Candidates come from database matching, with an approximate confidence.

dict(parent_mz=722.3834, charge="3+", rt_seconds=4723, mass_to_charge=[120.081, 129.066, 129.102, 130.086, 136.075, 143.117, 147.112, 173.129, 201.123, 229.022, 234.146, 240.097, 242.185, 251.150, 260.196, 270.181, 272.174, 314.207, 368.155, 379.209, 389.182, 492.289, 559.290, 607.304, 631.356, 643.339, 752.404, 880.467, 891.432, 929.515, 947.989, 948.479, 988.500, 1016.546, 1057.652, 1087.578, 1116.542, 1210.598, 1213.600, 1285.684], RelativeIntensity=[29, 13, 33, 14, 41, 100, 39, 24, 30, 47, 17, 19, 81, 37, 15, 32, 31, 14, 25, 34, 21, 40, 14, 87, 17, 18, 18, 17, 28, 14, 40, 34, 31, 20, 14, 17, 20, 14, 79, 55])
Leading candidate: LHQLPYQPTVDELHFLSK (near certain, 99%)
Modifications: none | Elemental formula: C101H153N25O28 | Precursor error: -1.5 ppm | Share of listed intensity explained: 38% | Bond coverage: 10 of 17 | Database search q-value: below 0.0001 | From protein: Microtubule-associated serine/threonine-protein kinase 1 (MAST1, Q9Y2H9) | Protein's organism: Homo sapiens | Measured neutral mass: 2164.128 Da
Assignments:
  120.08 immonium F
  129.10 y1-H2O
  130.09 y1-NH3
  136.08 immonium Y
  147.11 y1
  234.15 y2
  251.15 b2
  379.21 b3
  389.18 internal-PYQ
  492.29 b4
  631.36 y5
  643.34 y11++
  752.40 b6
  880.47 b7
  988.50 y8
  1087.58 y9
  1285.68 y11

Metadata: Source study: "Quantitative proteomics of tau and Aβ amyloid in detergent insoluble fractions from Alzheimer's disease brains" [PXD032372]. The origin of the sample is Homo sapiens. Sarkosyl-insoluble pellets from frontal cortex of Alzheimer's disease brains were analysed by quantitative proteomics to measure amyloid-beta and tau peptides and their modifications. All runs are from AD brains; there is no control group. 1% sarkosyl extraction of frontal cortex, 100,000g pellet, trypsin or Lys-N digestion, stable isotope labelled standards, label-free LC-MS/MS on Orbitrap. Digestion: trypsin. Fragmentation: HCD; instrument: Orbitrap Eclipse.